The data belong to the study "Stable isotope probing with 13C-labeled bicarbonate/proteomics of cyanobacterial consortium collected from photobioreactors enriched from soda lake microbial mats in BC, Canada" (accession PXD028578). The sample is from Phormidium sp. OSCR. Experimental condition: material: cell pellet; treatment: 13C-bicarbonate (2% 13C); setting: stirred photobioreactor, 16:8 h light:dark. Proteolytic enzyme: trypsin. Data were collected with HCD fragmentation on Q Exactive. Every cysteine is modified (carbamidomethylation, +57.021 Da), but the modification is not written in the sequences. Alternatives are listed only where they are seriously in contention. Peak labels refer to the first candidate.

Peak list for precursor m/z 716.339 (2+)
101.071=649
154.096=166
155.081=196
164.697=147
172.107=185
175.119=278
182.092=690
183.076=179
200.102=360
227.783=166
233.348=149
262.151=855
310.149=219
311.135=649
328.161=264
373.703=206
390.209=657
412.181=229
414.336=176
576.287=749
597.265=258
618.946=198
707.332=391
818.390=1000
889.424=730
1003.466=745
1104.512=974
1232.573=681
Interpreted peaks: a1 101.07, a2 172.11, y1 175.12, b2-H2O 182.09, b2-NH3 183.08, b2 200.10, y2 262.15, b3-H2O 310.15, b3-NH3 311.14, b3 328.16, y3 390.21, b4-NH3 412.18, y4 576.29, b6-NH3 597.27, precursor-H2O++ 707.33, y6 818.39, y7 889.42, y8 1003.47, y9 1104.51, y10 1232.57
Candidate sequences:
1) QAQTNANQWQSR (0.99)
Mods: none
Theoretical neutral mass: 1430.6651 Da
Share of listed intensity explained: 88%
Bond coverage: 9 of 11
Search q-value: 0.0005
Specificity: one end was not made by the enzyme
Residues whose order the peaks leave open: Q1-A2, N7-Q8